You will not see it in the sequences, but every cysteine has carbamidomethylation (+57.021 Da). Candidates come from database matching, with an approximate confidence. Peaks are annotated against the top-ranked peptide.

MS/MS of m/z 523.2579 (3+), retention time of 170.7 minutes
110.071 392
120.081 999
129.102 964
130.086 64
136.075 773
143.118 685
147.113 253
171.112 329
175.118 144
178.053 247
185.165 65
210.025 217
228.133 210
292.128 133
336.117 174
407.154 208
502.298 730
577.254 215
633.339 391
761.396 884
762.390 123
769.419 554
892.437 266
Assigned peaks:
y1+: 147.113
y5+: 502.298
y6+: 633.339
y8+: 761.396
y9+: 892.437
b2+: 171.112
b6+: 577.254
y1-H2O+: 129.102
y1-NH3+: 130.086
a2+: 143.118
internal-GAV: 228.133
internal-YGA: 292.128
internal-DYG: 336.117
internal-DYGA: 407.154
imm Y: 136.075
First choice: AVDYGAVMGAMGGLQK (confidence 90%)
PTMs: none
Chemical formula: C67H110N18O21S2
Precursor mass error: -1.0 ppm
Intensity explained: 70%
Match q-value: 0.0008
Organism: Pseudomonas putida

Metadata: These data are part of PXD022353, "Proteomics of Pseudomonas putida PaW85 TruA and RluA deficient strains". The analysed material came from Pseudomonas putida KT2440. The sample: strain: PaW85 (KT2440 isogenic); material: whole cells; genotype: rluA deletion; medium: M9 glucose + casamino acids; time: mid-log phase. Digestion protease: trypsin. Spectrometer: LTQ Orbitrap XL.